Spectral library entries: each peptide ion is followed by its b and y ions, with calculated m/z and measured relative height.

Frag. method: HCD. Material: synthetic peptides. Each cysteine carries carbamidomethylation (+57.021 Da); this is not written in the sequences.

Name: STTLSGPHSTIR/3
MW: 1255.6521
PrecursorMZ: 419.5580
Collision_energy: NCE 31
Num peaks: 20
175.12 55 y1
189.09 47 b2
288.20 64 y2
290.13 8 b3
307.17 3 y5^2+
355.70 22 y6^2+
384.21 69 y7^2+
389.25 16 y3
427.73 100 y8^2+
476.28 49 y4
484.27 49 y9^2+
534.79 54 y10^2+
541.78 6 b11^2+
585.32 11 y11^2+
613.34 15 y5
710.39 10 y6
767.42 10 y7
854.45 48 y8
967.53 1 y9
969.46 2 b10

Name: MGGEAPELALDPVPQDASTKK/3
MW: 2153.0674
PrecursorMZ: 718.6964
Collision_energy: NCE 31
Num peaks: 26
147.11 37 y1
189.07 25 b2
246.09 17 b3
375.13 4 b4
437.74 50 y8^2+
446.17 12 b5
463.29 10 y4
534.32 26 y5
543.22 12 b6
593.31 7 y11^2+
649.35 5 y6
672.27 17 b7
685.37 4 y13^2+
741.91 6 y14^2+
785.35 14 b8
854.96 17 y16^2+
856.39 21 b9
874.46 100 y8
890.48 13 y17^2+
969.47 16 b10
973.53 10 y9
983.51 4 y19^2+
1070.58 67 y10
1185.61 21 y11
1369.73 4 y13
1708.91 4 y16

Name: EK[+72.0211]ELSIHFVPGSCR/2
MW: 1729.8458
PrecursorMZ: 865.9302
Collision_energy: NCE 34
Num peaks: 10
175.12 35 y1
330.17 100 b2
459.21 87 b3
479.20 7 y4
572.29 20 b4
659.32 18 b5
772.41 5 b6
909.47 52 b7
1056.54 49 b8
1155.60 35 b9

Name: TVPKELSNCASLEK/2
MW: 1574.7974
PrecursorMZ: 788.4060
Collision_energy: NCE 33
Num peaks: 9
147.11 100 y1
201.12 57 b2
298.18 29 b3
426.27 21 b4
555.31 93 b5
668.40 80 b6
737.88 15 y13^2+
755.43 20 b7
869.47 21 b8

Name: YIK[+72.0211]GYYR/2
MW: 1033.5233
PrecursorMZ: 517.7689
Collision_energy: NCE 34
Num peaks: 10
175.12 17 y1
277.15 4 b2
338.18 4 y2
379.70 8 y5^2+
436.24 3 y6^2+
477.27 3 b3
501.25 5 y3
558.27 52 y4
758.38 100 y5
871.47 14 y6

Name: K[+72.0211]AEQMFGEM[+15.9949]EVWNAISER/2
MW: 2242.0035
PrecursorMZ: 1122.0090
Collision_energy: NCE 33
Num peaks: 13
175.12 69 y1
272.16 42 b2
391.19 85 y3
401.20 84 b3
504.28 40 y4
529.26 32 b4
575.31 34 y5
689.36 39 y6
875.44 100 y7
974.51 35 y8
1103.55 28 y9
1436.65 55 y12
1583.72 30 y13

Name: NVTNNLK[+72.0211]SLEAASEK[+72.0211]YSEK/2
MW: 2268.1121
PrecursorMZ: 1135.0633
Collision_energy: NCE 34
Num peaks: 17
147.11 32 y1
214.12 65 b2
276.16 17 y2
315.17 29 b3
363.19 82 y3
526.25 71 y4
543.25 24 b5
656.34 27 b6
726.37 100 y5
855.41 31 y6
942.44 57 y7
1013.48 66 y8
1084.52 73 y9
1213.56 85 y10
1326.64 32 y11
1413.67 100 y12
1613.79 41 y13

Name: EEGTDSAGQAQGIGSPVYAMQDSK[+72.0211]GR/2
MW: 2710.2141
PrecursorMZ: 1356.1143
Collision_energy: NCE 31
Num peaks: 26
175.12 24 y1
232.14 44 y2
259.09 5 b2
432.26 4 y3
519.29 49 y4
532.19 3 b5
619.22 3 b6
634.32 28 y5
690.26 5 b7
734.35 8 y13^2+
762.37 15 y6
893.41 32 y7
946.37 6 b10
964.45 30 y8
1011.49 4 y19^2+
1074.43 12 b11
1127.52 53 y9
1131.45 7 b12
1226.58 7 y10
1244.54 19 b13
1323.64 42 y11
1410.67 25 y12
1467.69 100 y13
1580.77 3 y14
1637.80 64 y15
1836.89 5 y17

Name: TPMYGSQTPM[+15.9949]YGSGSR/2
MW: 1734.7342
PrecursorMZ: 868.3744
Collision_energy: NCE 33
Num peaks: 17
175.12 25 y1
199.11 43 b2
319.17 8 y3
330.15 62 b3
463.23 23 y5
493.21 25 b4
550.23 13 b5
626.29 26 y6
765.32 16 b7
769.32 6 y14^2+
817.85 8 y15^2+
870.38 100 y8
971.43 32 y9
1099.48 22 y10
1186.52 24 y11
1243.54 81 y12
1406.60 38 y13

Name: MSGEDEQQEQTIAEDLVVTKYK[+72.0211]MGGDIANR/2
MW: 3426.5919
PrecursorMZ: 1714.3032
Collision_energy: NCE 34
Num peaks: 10
175.12 26 y1
289.16 21 y2
360.20 41 y3
473.28 69 y4
588.31 7 y5
645.33 27 y6
702.35 100 y7
833.39 64 y8
1033.51 66 y9
1196.57 81 y10

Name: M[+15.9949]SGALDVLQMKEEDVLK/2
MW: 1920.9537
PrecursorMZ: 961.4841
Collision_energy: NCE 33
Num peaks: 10
147.11 71 y1
260.20 100 y2
359.27 51 y3
474.29 79 y4
476.22 16 b5
595.80 16 b11^2+
603.33 79 y5
732.38 84 y6
803.40 6 b8
1062.50 15 b10